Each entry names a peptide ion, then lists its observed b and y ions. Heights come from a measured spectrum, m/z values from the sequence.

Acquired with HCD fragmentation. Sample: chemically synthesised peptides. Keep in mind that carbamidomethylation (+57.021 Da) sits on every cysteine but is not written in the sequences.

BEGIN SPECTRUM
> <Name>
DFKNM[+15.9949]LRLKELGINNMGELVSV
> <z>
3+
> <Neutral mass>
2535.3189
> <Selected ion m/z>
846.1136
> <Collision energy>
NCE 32
118.086	188 y1
205.118	1000 y2
304.187	62 y3
505.241	49 b4
702.887	58 b11^2
731.398	54 b12^2
787.940	87 b13^2
844.961	83 b14^2
901.983	171 b15^2
967.503	101 b16^2
996.014	103 b17^2
1034.545	53 b8
1060.535	628 b18^2
1117.077	290 b19^2
END SPECTRUM

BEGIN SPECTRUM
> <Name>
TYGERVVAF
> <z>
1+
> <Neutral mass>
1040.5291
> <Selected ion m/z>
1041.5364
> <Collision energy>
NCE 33
237.123	202 y2
265.118	131 b2
322.140	144 b3
451.182	147 b4
591.361	724 y5
607.283	1000 b5
706.352	234 b6
777.425	401 y7
805.420	251 b7
876.457	618 b8
940.489	101 y8
END SPECTRUM

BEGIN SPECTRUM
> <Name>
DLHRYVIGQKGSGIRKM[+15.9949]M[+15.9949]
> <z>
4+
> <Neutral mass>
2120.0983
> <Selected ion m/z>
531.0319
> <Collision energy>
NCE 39
166.053	387 y1
229.118	206 b2
229.119	206 b5^3
261.643	359 b4^2
262.142	44 b6^3
313.089	58 y2
343.174	1000 b5^2
366.177	159 b3
384.199	104 y6^2
392.709	816 b6^2
408.878	89 y11^3
446.572	40 y12^3
449.251	176 b7^2
456.225	183 y8^2
477.761	95 b8^2
520.273	336 y9^2
522.278	501 b4
541.791	74 b9^2
560.981	54 b15^3
584.302	56 y10^2
585.983	90 y15^3
603.680	54 b16^3
612.813	401 y11^2
631.670	235 y16^3
669.364	316 y17^3
685.342	489 b5
767.390	117 y6
784.410	599 b6
897.494	113 b7
911.444	178 y8
954.516	115 b8
1039.539	49 y9
1082.574	65 b9
END SPECTRUM